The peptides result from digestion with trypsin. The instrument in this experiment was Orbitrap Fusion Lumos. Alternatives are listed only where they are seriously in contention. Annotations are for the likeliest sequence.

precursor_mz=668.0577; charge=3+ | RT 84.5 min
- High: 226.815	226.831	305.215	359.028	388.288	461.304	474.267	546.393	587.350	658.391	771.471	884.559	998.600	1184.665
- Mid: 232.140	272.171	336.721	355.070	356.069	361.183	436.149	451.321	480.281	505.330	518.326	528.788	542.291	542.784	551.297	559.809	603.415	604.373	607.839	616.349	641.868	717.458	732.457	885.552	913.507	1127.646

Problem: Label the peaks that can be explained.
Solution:
- y2 +GR, 232.14
- y3 +E, 361.18
- y4 +L, 474.27
- y5 +L, 587.35
- y6 +A, 658.39
- y7 +L, 771.47
- y8 +L, 884.56
- y9 +N, 998.60
- y10 +E, 1127.65
- y11 +G, 1184.67
- b2 +LK(tmtpro), 546.39
- b3 +G, 603.42
- b4 +N, 717.46
- b8^2+, 559.81
- b9^2+ +L, 616.35
- b8-NH3^2+, 551.30
- b9-NH3^2+, 607.84
- int(K(tmtpro)GN), 604.37
- whole tag, 305.22

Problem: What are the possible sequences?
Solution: LK(tmtpro)GNTGENLLALLEGR [99%]